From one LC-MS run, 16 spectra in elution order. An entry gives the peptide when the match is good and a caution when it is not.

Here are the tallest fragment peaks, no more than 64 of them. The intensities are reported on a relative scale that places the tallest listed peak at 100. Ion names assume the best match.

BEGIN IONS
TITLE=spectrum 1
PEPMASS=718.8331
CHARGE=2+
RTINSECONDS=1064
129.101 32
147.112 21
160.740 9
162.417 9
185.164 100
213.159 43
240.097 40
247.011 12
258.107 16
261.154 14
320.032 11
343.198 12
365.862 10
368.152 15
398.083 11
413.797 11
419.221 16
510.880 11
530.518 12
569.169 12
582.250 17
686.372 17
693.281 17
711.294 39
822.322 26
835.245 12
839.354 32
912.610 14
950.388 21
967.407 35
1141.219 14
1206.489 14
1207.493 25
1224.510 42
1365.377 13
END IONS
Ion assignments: 147.11 y1 | 261.15 y2 | 419.22 y4 | 582.25 y5 | 711.29 y6 | 839.35 y7 | 967.41 y8 | 1224.51 y10 | 213.16 b2 | 129.10 y1-18 | 693.28 y6-18 | 822.32 y7-17 | 950.39 y8-17 | 1206.49 y10-18 | 1207.49 y10-17 | 185.16 a2 | 240.10 int EQ-18 | 258.11 int EQ
Best candidate: LVEQQQEM(+31.99)GTNK - 90%
Modifications: dioxidation on M8
Bonds covered: 8 of 11
Source protein: Cytidylate kinase (cmk, A5FG91)
Residues: 116-127

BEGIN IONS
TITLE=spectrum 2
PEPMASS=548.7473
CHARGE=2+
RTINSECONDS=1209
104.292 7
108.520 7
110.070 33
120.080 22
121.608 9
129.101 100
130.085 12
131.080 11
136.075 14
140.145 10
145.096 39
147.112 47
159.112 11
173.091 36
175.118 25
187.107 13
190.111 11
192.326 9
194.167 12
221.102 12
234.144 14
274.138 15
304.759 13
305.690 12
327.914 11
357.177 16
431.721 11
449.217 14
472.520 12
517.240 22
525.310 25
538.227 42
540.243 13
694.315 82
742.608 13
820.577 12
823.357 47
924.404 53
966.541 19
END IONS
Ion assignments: 175.12 y1 | 538.23 y4 | 694.32 y6 | 823.36 y7 | 924.40 y8 | 173.09 b2 | 274.14 b3 | 145.10 a2 | 357.18 int EGVA
Best candidate: TATEGVAEM(+31.99)R - 85%
Modifications: dioxidation on M9
Bonds covered: 5 of 9
Source protein: NAD-dependent protein deacylase (cobB, A5F9V5)
Residues: 214-223

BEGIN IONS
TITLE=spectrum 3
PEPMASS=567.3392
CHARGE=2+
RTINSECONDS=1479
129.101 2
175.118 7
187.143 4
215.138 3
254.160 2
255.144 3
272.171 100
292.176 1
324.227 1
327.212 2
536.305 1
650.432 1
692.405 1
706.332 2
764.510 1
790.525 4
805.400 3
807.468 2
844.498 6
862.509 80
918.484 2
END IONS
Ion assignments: 175.12 y1 | 272.17 y2 | 807.47 y7 | 327.21 b2 | 650.43 b5 | 862.51 b7 | 254.16 y2-18 | 255.14 y2-17 | 692.41 y6-18 | 844.50 b7-18 | 324.23 int PLL | 536.31 int PLLPD
Best candidate: (+42.01)-KRPLLPDPR - 40%; K(+42.01)RPLLPDPR - 10%
Positional isomers that this scan does not fully resolve.

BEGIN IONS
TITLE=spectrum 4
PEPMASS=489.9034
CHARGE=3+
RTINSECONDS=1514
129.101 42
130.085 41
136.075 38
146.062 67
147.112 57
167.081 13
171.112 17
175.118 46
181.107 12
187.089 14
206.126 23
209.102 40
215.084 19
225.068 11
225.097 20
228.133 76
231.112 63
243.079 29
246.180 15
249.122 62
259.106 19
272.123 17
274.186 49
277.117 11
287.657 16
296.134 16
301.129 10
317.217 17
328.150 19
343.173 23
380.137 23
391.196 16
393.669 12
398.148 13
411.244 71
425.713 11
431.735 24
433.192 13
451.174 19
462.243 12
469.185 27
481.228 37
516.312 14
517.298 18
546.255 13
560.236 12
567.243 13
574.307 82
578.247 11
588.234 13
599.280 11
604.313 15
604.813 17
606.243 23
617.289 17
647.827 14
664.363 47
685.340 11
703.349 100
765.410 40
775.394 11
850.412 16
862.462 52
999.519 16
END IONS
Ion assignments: 147.11 y1 | 246.18 y2 | 317.22 y3 | 517.30 y5 | 664.36 y6 | 765.41 y7 | 862.46 y8 | 431.74 y8^2 | 999.52 y9 | 604.31 y11^2 | 647.83 y12^2 | 398.15 b3 | 469.19 b4 | 606.24 b5 | 129.10 y1-18 | 130.09 y1-17 | 243.08 b2-18 | 380.14 b3-18 | 451.17 b4-18 | 588.23 b5-18 | 393.67 b7-18^2 | 567.24 b10-18^2 | 146.06 a1 | 578.25 a5 | 272.12 int AEA | 296.13 int SHA | 433.19 int SHAH | 546.26 int PTFAE | 617.29 int PTFAEA | 604.81 y11^2 13C
Best candidate: (+26.02)-M(+15.99)SHAHPTFAEAVK - 90%
Modifications: an acetaldehyde adduct on the N-terminus and oxidation on M1
Bonds covered: 11 of 12
Source protein: Dihydrolipoyl dehydrogenase (Fjoh_2133, A5FI10)
Residues: 441-453

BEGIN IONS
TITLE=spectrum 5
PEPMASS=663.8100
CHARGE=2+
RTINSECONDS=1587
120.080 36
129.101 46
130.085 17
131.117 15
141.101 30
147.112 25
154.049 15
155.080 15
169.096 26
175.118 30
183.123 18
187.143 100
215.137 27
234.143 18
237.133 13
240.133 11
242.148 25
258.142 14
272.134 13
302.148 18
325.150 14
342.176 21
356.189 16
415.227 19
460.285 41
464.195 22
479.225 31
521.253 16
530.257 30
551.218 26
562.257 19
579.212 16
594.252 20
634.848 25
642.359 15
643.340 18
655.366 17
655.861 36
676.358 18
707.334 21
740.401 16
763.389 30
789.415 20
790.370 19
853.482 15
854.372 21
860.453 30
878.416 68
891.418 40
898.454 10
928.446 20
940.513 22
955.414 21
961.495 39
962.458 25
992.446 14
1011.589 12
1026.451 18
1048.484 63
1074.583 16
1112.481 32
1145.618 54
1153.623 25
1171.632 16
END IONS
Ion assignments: -
Best candidate: no peptide assigned

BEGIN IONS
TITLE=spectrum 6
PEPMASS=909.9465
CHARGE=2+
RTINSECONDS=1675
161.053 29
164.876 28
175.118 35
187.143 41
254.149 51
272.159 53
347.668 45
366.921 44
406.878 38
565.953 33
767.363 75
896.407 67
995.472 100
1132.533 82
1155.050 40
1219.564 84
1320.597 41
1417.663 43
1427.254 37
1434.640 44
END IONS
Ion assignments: 175.12 y1 | 767.36 y6 | 896.41 y7 | 995.47 y8 | 1132.53 y9 | 1219.56 y10 | 1320.60 y11 | 1434.64 y12 | 272.16 b3 | 254.15 b3-18
Best candidate: GITINTSHVEYE(+14.02)TANR - 80%

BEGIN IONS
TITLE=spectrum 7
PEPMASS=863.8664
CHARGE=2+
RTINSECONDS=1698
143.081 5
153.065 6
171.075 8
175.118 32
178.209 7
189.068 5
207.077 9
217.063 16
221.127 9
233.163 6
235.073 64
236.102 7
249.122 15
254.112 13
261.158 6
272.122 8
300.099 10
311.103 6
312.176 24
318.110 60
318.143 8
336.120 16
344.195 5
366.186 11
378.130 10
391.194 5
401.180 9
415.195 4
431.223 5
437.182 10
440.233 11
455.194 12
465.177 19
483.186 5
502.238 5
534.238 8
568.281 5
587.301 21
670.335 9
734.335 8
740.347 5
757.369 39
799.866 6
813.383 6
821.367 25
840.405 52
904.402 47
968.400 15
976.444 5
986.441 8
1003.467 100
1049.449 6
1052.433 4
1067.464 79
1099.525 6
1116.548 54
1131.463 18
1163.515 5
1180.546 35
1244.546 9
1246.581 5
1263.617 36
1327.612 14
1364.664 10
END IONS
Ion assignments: 175.12 y1 | 312.18 y2 | 440.23 y3 | 587.30 y4 | 968.40 y7 | 1131.46 y8 | 1244.55 y9 | 235.07 b2 | 336.12 b3 | 483.19 b4 | 171.08 b2-64 | 217.06 b2-18 | 272.12 b3-64 | 318.11 b3-18 | 465.18 b4-18 | 207.08 a2 | 455.19 a4
Best candidate: M(+15.99)STFLYM(+31.99)SMFQHR - 60%; M(+15.99)STFLYMSM(+31.99)FQHR - 30%
Positional isomers that this scan does not fully resolve.
Source protein: Globin (Fjoh_1581, A5FJK5)
Residues: 114-126

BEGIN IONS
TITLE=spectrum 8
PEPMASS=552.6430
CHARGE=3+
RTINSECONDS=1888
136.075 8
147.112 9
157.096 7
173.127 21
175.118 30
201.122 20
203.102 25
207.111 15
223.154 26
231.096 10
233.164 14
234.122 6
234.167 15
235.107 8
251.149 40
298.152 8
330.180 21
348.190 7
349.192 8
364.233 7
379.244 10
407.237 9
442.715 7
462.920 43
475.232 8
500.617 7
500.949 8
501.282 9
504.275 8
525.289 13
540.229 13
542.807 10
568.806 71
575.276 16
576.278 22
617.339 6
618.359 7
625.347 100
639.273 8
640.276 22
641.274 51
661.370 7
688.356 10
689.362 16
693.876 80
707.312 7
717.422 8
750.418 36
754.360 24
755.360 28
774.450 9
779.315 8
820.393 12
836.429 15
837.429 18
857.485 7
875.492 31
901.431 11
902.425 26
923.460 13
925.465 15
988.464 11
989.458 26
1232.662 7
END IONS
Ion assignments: 175.12 y1 | 298.15 y4^2 | 525.29 y8^2 | 568.81 y9^2 | 625.35 y10^2 | 693.88 y11^2 | 462.92 y11^3 | 750.42 y12^2 | 500.62 y12^3 | 157.10 b2 | 407.24 b4 | 707.31 y5-17 | 820.39 y6-17 | 1232.66 y10-17 | 379.24 a4 | 364.23 int LHL | 500.95 y12^3 13C | 501.28 y12^3 13C2
Best candidate: GVLHLSVLIETM(+31.99)RR - 85%
Modifications: dioxidation on M12
Bonds covered: 7 of 13
Source protein: Large ribosomal subunit assembly factor BipA (bipA, A5FA32)
Residues: 360-373

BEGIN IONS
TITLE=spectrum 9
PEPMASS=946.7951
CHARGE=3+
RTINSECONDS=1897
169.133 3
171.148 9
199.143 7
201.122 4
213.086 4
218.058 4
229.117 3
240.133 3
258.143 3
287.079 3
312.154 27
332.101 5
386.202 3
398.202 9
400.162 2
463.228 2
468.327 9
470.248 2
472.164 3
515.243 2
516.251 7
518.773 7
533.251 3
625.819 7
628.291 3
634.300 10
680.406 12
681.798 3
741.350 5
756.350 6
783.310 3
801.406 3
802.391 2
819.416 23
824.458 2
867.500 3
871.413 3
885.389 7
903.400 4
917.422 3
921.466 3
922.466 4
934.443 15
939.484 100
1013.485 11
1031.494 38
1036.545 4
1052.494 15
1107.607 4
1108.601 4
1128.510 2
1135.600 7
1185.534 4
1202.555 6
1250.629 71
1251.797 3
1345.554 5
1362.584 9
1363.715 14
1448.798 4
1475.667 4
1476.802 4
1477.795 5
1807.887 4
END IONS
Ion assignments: 533.25 y4 | 634.30 y5 | 819.42 y7 | 934.44 y8 | 1031.49 y9 | 516.25 y9^2 | 1202.56 y11 | 1362.58 y12 | 681.80 y12^2 | 1475.67 y13 | 199.14 b2 | 468.33 b4 | 680.41 b6 | 824.46 b8 | 939.48 b9 | 470.25 b9^2 | 1036.55 b10 | 518.77 b10^2 | 1135.60 b11 | 1250.63 b12 | 625.82 b12^2 | 1363.72 b13 | 1476.80 b14 | 1807.89 b17 | 258.14 y2-18 | 386.20 y3-18 | 515.24 y4-18 | 801.41 y7-18 | 802.39 y7-17 | 917.42 y8-17 | 1013.49 y9-18 | 1128.51 y10-17 | 1185.53 y11-17 | 1345.55 y12-17 | 921.47 b9-18 | 922.47 b9-17 | 171.15 a2 | 1107.61 a11 | 1448.80 a14 | 201.12 int DI-28 | 213.09 int PD | 218.06 int C(+57.02)G | 229.12 int DI | 312.15 int DPV | 332.10 int C(+57.02)GN | 398.20 int PN(+0.98)GK | 472.16 int PDSGD | 628.29 int PN(+0.98)GKTE | 1108.60 a11 13C | 1477.80 b14 13C
Best candidate: VVIRPDSGDPVDIIC(+57.02)GNPN(+0.98)GKTEQEK - 98%
Modifications: carbamidomethylation on C15 and deamidation on N19
Bonds covered: 16 of 25
Source protein: Nicotinamide phosphoribosyltransferase (Fjoh_0745, A5FLZ1)
Residues: 299-324

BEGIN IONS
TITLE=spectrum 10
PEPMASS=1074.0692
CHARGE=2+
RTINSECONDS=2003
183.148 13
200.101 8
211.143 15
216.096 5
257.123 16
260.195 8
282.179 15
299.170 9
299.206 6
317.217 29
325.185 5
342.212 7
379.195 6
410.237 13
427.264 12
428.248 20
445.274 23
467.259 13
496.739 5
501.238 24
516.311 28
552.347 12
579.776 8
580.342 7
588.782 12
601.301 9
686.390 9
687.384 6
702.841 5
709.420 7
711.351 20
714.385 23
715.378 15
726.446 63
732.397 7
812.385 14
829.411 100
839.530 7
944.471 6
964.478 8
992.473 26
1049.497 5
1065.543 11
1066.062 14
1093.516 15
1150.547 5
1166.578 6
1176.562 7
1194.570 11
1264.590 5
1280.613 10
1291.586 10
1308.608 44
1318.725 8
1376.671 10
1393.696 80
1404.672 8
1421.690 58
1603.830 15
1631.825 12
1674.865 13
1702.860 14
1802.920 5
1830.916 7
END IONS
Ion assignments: 260.20 y2 | 317.22 y3 | 445.27 y4 | 516.31 y5 | 726.45 y7 | 839.53 y8 | 1318.73 y12 | 601.30 b5 | 714.39 b6 | 829.41 b7 | 992.47 b8 | 1093.52 b9 | 1194.57 b10 | 1308.61 b11 | 1421.69 b12 | 711.35 b12^2 | 1631.83 b14 | 1702.86 b15 | 1830.92 b16 | 944.47 b17^2 | 299.21 y3-18 | 427.26 y4-18 | 428.25 y4-17 | 709.42 y7-17 | 812.39 b7-17 | 1176.56 b10-18 | 588.78 b10-18^2 | 1291.59 b11-17 | 1404.67 b12-17 | 702.84 b12-17^2 | 686.39 a6 | 964.48 a8 | 1166.58 a10 | 1280.61 a11 | 1393.70 a12 | 1603.83 a14 | 1674.87 a15 | 1802.92 a16 | 183.15 int LP-28 | 200.10 int AQ | 211.14 int LP | 216.10 int TN | 257.12 int AQG | 282.18 int PLA | 299.17 int QGI | 325.19 int NLP | 410.24 int PLAQ | 467.26 int PLAQG | 580.34 int PLAQGI
Best candidate: RQTNTIN(+0.98)YTTNLPLAQGIK - 85%; RQTN(+0.98)TINYTTNLPLAQGIK - 15%
Positional isomers that this scan does not fully resolve.
Modifications: deamidation on N7
Bonds covered: 12 of 18
Source protein: aldehyde dehydrogenase (NAD(+)) (Fjoh_1225, A5FKL2)
Residues: 496-514

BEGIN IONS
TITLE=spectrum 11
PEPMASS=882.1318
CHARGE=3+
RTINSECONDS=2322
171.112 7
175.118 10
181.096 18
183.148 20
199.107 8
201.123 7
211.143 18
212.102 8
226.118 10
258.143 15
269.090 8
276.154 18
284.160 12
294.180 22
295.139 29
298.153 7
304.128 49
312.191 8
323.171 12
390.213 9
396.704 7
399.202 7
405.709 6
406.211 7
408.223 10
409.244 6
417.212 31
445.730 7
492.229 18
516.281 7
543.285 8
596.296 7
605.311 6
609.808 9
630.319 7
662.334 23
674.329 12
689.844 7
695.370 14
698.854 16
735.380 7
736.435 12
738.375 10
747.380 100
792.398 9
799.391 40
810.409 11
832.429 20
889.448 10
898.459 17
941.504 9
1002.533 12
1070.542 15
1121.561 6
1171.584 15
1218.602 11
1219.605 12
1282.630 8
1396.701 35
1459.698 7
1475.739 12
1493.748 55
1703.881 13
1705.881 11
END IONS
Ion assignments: 276.15 y2 | 492.23 y4 | 605.31 y5 | 662.33 y6 | 799.39 y7 | 898.46 y8 | 1070.54 y10 | 1171.58 y11 | 1396.70 y13 | 698.85 y13^2 | 1493.75 y14 | 747.38 y14^2 | 1703.88 y16 | 304.13 b2 | 417.21 b3 | 516.28 b4 | 630.32 b5 | 941.50 b8 | 258.14 y2-18 | 1282.63 y12-17 | 689.84 y13-18^2 | 1475.74 y14-18 | 738.38 y14-18^2 | 399.20 b3-18 | 810.41 b7-18 | 171.11 int AV | 181.10 int PT-18 | 183.15 int IP-28 | 199.11 int PT | 211.14 int IP | 212.10 int NP | 226.12 int PQ | 294.18 int PTI-18 | 312.19 int PTI | 323.17 int PPQ | 409.24 int PTIP
Best candidate: TW(+15.99)LVNPTIPIPPQTTAVHGITDEK - 75%

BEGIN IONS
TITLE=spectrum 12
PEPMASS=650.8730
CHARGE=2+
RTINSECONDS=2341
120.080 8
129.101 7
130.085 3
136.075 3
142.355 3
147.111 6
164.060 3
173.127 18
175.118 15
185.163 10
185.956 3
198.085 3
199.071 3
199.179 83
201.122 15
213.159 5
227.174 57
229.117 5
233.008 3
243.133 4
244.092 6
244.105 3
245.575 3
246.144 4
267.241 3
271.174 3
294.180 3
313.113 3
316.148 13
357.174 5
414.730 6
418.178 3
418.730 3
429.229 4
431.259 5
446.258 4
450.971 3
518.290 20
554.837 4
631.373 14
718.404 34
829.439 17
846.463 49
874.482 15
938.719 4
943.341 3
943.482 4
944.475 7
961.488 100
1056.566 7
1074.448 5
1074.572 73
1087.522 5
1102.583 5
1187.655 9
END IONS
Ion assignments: 175.12 y1 | 431.26 y3 | 518.29 y4 | 631.37 y5 | 718.40 y6 | 846.46 y7 | 961.49 y8 | 1074.57 y9 | 1187.66 y10 | 227.17 b2 | 271.17 y2-17 | 829.44 y7-17 | 414.73 y7-18^2 | 943.48 y8-18 | 1056.57 y9-18 | 199.18 a2 | 173.13 int SL-28 | 201.12 int SL | 229.12 int ID | 244.09 int DQ | 357.17 int IDQ
Best candidate: LLIDQSLSE(+14.02)IR - 90%
Modifications: methylation on E9
Bonds covered: 9 of 10
Source protein: Nicotinamide phosphoribosyltransferase (Fjoh_0745, A5FLZ1)
Residues: 468-478

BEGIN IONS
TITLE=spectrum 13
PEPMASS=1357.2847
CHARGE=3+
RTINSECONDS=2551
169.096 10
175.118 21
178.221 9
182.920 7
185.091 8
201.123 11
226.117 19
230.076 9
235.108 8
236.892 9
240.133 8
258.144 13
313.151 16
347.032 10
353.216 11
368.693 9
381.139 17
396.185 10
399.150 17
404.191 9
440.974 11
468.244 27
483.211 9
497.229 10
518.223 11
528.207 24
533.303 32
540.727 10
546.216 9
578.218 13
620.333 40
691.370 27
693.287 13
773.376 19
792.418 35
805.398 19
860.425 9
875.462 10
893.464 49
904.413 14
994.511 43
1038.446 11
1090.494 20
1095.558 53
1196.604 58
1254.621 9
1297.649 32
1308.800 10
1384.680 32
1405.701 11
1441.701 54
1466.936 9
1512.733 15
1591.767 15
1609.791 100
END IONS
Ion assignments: 175.12 y1 | 533.30 y5 | 620.33 y6 | 691.37 y7 | 792.42 y8 | 893.46 y9 | 994.51 y10 | 1095.56 y11 | 1196.60 y12 | 1297.65 y13 | 1384.68 y14 | 1441.70 y15 | 1512.73 y16 | 1609.79 y17 | 805.40 y17^2 | 258.14 b3 | 875.46 y9-18 | 1591.77 y17-18 | 860.43 y18-18^2 | 240.13 b3-18 | 353.22 b4-18 | 468.24 b5-18 | 169.10 int PA | 201.12 int LS | 226.12 int QP | 230.08 int ND | 235.11 int SF | 313.15 int PAGS
Best candidate: GLSIDLGGAFNM(+15.99)DFQATNSFNDQPAGSTTTTTTASGTTVR at M+1 - 30%; GLSIDLGGAFN(+0.98)M(+15.99)DFQATNSFNDQPAGSTTTTTTASGTTVR - 20%; GLSIDLGGAFNM(+15.99)DFQATN(+0.98)SFNDQPAGSTTTTTTASGTTVR - 15%; GLSIDLGGAFNM(+15.99)DFQATNSFN(+0.98)DQPAGSTTTTTTASGTTVR - 15%
Either deamidation, or the instrument picked a heavier isotope.

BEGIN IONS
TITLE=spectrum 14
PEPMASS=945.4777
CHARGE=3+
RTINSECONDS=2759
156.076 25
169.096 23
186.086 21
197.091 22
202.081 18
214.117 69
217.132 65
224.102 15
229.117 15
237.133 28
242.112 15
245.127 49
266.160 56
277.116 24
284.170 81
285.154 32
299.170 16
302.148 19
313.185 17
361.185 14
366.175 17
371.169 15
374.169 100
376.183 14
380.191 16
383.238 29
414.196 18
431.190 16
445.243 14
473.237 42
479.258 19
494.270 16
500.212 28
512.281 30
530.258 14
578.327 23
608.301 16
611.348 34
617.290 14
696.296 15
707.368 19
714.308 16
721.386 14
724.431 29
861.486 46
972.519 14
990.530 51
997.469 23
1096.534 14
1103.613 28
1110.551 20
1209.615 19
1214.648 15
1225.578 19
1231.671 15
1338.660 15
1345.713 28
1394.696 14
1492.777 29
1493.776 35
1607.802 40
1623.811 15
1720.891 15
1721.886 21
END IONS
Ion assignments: 284.17 y2 | 383.24 y3 | 512.28 y4 | 611.35 y5 | 724.43 y6 | 861.49 y7 | 990.53 y8 | 1103.61 y9 | 1231.67 y10 | 1345.71 y11 | 1492.78 y12 | 1607.80 y13 | 1720.89 y14 | 214.12 b2 | 266.16 y2-18 | 494.27 y4-18 | 972.52 y8-18 | 1214.65 y10-17 | 197.09 b2-17 | 714.31 b7-17 | 1096.53 b11-18 | 1209.62 b12-18 | 224.10 int SGP-18 | 242.11 int SGP | 285.15 int VNA | 299.17 int NAL | 302.15 int GPF | 313.19 int VVN | 366.18 int EVH | 374.17 int PFE | 376.18 int FEV | 380.19 int IEH | 414.20 int NALD | 431.19 int GPFE | 473.24 int PFEV | 479.26 int EHLV | 1493.78 y12 13C | 1721.89 y14 13C
Best candidate: VNSGPFEVVNALDFNQIEHLVEVHK - 99%
Modifications: none
Bonds covered: 14 of 24
Source protein: NAD-dependent epimerase/dehydratase (Fjoh_1200, A5FKP2)
Residues: 44-68
Peptide ends: one end was not made by the enzyme

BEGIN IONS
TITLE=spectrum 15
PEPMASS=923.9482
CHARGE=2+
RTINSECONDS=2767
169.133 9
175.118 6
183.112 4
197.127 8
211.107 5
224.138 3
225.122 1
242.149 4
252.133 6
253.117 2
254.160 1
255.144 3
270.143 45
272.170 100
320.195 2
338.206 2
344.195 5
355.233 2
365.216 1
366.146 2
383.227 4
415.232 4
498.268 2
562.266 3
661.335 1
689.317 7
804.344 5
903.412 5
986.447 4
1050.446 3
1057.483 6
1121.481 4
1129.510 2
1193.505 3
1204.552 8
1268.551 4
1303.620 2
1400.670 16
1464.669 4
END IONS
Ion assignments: 175.12 y1 | 272.17 y2 | 689.32 y6 | 804.34 y7 | 903.41 y8 | 1050.45 y9 | 1121.48 y10 | 1268.55 y11 | 1464.67 y13 | 270.14 b2 | 383.23 b3 | 254.16 y2-18 | 255.14 y2-17 | 986.45 y9-64 | 1057.48 y10-64 | 1204.55 y11-64 | 1303.62 y12-64 | 1400.67 y13-64 | 252.13 b2-18 | 253.12 b2-17 | 365.22 b3-18 | 242.15 a2 | 355.23 a3 | 169.13 int PV-28 | 197.13 int PV | 344.20 int PVF | 366.15 int FAM(+15.99) | 415.23 int PVFA | 562.27 int PVFAM(+15.99) | 661.34 int PVFAM(+15.99)V
Best candidate: (+42.01)-LNIPVFAM(+15.99)VDTNSDPR - 80%

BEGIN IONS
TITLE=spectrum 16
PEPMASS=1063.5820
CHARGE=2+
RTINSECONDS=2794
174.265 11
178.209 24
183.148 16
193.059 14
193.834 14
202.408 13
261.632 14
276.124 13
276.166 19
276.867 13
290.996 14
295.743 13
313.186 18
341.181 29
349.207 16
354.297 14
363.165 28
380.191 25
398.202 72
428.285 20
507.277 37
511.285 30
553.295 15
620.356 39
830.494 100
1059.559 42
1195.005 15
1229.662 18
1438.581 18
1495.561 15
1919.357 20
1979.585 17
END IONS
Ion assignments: 349.21 y3 | 507.28 y5 | 620.36 y6 | 830.49 y8 | 1059.56 y11 | 1229.66 y13 | 341.18 b3 | 398.20 b4 | 511.29 b5 | 380.19 b4-18 | 313.19 a3
Best candidate: (+42.01)-QGLGITTAIGIGGDPIIGTTTK - 40%

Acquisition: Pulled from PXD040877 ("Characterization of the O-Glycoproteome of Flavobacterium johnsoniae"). The biological material was derived from Flavobacterium johnsoniae UW101. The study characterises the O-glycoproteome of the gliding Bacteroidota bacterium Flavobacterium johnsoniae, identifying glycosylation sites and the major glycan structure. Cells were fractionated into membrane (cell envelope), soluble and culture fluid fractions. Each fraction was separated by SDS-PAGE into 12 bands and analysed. Proteins were subjected to digestion with trypsin. Tandem mass spectra were obtained on Orbitrap Fusion Lumos.